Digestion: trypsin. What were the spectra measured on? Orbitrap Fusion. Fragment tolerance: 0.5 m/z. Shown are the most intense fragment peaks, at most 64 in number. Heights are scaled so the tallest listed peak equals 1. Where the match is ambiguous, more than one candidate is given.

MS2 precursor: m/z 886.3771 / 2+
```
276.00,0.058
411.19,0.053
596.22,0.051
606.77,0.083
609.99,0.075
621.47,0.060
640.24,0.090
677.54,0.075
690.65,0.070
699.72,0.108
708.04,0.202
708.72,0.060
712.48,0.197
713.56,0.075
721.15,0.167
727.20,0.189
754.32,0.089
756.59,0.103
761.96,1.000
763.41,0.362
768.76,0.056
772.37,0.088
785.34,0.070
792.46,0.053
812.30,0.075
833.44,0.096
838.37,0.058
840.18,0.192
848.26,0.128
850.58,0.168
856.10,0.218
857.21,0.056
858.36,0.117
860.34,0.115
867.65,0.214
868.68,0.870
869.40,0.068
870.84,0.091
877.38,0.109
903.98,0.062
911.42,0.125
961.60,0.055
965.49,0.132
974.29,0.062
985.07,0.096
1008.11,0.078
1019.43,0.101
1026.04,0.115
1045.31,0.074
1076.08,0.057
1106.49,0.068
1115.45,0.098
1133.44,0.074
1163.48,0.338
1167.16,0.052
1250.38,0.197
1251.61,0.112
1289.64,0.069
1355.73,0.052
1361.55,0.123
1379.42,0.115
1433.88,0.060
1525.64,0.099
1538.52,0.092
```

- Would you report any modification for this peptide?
  Yes. To be listed: oxidation on M14.

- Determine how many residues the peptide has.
  The peptide is 16 residues long.

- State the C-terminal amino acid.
  Residue: lysine (K).

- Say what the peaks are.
  640.24: y6; 727.20: y7; 754.32: y14-H2O(2+); 763.41: y14(2+); 838.37: y8-H2O; 856.10: y8; 857.21: y8 iso1; 877.38: precursor-H2O(2+); 1019.43: y9; 1045.31: b9; 1106.49: y10; 1115.45: b10-NH3; 1163.48: y11; 1250.38: y12; 1361.55: y13-NH3; 1525.64: y14; 1538.52: b14

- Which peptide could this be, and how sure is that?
  VFFQSGSYESSDGM(ox)SK
Match confidence: firm

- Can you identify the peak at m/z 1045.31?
  The ion b9 accounts for m/z 1045.31: the first 9 residues (VFFQSGSYE), charge 1+.